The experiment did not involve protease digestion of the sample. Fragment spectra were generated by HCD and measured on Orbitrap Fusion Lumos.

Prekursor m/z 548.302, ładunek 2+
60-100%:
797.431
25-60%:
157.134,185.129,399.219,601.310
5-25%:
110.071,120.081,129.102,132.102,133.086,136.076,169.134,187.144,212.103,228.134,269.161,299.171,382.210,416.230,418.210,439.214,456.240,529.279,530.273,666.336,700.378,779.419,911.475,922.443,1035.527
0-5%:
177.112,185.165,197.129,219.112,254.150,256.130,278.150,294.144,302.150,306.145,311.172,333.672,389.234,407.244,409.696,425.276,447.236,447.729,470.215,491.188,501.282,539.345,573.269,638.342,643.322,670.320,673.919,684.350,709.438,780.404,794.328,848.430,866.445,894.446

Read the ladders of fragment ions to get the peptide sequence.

Precursor at m/z 548.302 and 2+, hence neutral mass 1094.589 Da.

Beginning at water plus a proton (19.018), read the y ions from the C-terminus:
y1 132.102: +113.084 = L/I
y2 269.161: +137.059 = H
y3 416.230: +147.069 = F
y4 530.273: +114.043 = N
y5 601.310: +71.037 = A
y6 700.378: +99.068 = V
y7 797.431: +97.053 = P
y8 911.475: +114.044 = N
What remains between the final y ion and the whole peptide (MH+)? 184.12 = a gap, perhaps A + L/I

b ions in order from the N-terminus, measured from a proton (1.007):
b2 185.129: +184.122 = a gap, perhaps A + L/I
b3 299.171: +114.042 = N

Sequence with mass gaps: [gap 184.122]NPVANFHL. Each L may be isoleucine.

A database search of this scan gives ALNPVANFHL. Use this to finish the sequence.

Gap 184.122 -> AL (184.121)
Peptide mass: 1094.587 Da (calculated).

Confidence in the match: secure
Labelled peaks:
y1: 132.102
y2: 269.161
y3: 416.230
y4: 530.273
y5: 601.310
y6: 700.378
y7: 797.431
y7++: 399.219
y8: 911.475
y8++: 456.240
b2: 185.129
b3: 299.171
y7-NH3: 780.404
y8-NH3: 894.446
y8-NH3++: 447.729
a2: 157.134
internal-PV-CO: 169.134
internal-PV: 197.129
internal-NP: 212.103
internal-LN: 228.134
internal-NPV: 311.172
internal-NPVA: 382.210
internal-ANFH: 470.215
internal-PVANF: 529.279
internal-PVANFH: 666.336
H immonium: 110.071
F immonium: 120.081